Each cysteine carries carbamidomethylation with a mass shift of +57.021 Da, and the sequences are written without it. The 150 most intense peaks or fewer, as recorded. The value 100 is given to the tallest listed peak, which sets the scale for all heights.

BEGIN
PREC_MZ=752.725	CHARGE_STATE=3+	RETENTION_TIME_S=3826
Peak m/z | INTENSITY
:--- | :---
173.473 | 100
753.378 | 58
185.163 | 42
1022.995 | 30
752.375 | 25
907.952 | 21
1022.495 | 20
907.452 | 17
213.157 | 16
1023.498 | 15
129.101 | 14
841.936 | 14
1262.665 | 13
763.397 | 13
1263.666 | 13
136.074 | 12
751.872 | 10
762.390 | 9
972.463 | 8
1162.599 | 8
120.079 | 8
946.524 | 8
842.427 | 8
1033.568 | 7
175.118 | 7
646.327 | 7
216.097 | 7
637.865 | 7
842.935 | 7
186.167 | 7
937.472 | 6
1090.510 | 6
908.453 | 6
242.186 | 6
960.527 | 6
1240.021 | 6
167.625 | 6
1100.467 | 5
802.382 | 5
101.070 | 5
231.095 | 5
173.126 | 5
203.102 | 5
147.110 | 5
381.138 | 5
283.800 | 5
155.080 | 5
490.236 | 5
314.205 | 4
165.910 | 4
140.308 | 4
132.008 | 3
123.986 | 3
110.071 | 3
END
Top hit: LVTEMGTYVTQSALSTSRPSK
Confidence in the match: 90%
Competing matches: n/a
PTMs: none
Formula: C96H162N26O34S
Calculated mass: 2255.1467 Da
Bonds covered: 9 of 20
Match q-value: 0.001
Observed mass: 2255.153 Da
Labelled peaks:
| m/z | ion |
|---|---|
| 147.110 | y1 |
| 762.390 | y7 |
| 946.524 | y9 |
| 1033.568 | y10 |
| 1262.665 | y12 |
| 841.936 | y16²⁺ |
| 907.452 | y17²⁺ |
| 1022.495 | y19²⁺ |
| 213.157 | b2 |
| 314.205 | b3 |
| 129.101 | y1-H2O |
| 185.163 | a2 |
| 101.070 | imm. Q |
| 136.074 | imm. Y |
| 186.167 | a2 13C |
| 907.952 | y17²⁺ 13C |
| 908.453 | y17²⁺ 13C2 |
| 1022.995 | y19²⁺ 13C |
| 1023.498 | y19²⁺ 13C2 |
| 1263.666 | y12 13C |

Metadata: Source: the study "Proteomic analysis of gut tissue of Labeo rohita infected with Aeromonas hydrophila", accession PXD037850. The sample was taken from Labeo rohita. Recorded for this sample: material: intestine tissue; treatment: vehicle (PBS injection); time: 48 hours post infection. The proteins underwent trypsin digestion. Spectra from Orbitrap Fusion, fragmentation method HCD.